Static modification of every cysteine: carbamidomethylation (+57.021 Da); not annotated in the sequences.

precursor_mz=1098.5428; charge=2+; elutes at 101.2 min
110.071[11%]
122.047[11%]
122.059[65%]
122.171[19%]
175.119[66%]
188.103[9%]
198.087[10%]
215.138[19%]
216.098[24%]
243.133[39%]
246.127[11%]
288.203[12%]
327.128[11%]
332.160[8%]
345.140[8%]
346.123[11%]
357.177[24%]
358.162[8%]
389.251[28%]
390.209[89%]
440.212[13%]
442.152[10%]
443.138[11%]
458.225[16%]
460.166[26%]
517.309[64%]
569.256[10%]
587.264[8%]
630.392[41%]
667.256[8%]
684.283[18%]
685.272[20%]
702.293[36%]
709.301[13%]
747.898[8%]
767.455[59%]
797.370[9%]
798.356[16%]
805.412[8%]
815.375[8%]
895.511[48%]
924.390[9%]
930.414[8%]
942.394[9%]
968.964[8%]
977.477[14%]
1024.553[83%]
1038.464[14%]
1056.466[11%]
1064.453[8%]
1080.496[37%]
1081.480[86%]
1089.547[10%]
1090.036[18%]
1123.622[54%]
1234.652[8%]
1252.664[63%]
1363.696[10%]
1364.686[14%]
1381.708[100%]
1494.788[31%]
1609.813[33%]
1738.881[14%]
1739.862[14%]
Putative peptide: LENTEDIEEVEQHIQTIR
Conf.: 99%
Modifications: none; Chemical formula: C92H150N26O36; Calculated monoisotopic mass: 2195.0706 Da; Mass error: +0.2 ppm; Share of listed intensity explained: 71%; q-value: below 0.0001; Measured neutral mass: 2195.071 Da
Peak labels: 1381.708 = y11 | 1024.553 = y8 | 175.119 = y1 | 517.309 = y4 | 1252.664 = y10 | 767.455 = y6 | 1123.622 = y9 | 895.511 = y7 | 630.392 = y5 | 243.133 = b2 | 702.293 = b6 | 1609.813 = y13 | 1494.788 = y12 | 389.251 = y3 | 460.166 = int. NTED | 357.177 = b3 | 216.098 = int. NT | 685.272 = b6-NH3 | 215.138 = a2 | 1090.036 = precursor-NH3++ | 684.283 = b6-H2O | 798.356 = b7-NH3 | 458.225 = b4 | 977.477 = y16++ | 1364.686 = y11-NH3 | 440.212 = b4-H2O | 288.203 = y2 | 346.123 = int. TED | 327.128 = int. ENT-H2O | 110.071 = Imm-H | 569.256 = b5-H2O | 1363.696 = y11-H2O | 198.087 = int. NT-H2O | 797.370 = b7-H2O | 188.103 = int. NT-CO | 358.162 = int. EDI | 345.140 = int. ENT | 805.412 = y13++ | 815.375 = b7 | 587.264 = b5 | 747.898 = y12++ | 1234.652 = y10-H2O | 968.964 = y16-NH3++

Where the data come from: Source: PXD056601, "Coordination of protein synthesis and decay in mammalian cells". Sample origin: Mus musculus. The proteins had been digested by trypsin. Fragmentation: HCD; instrument: Orbitrap Exploris 480.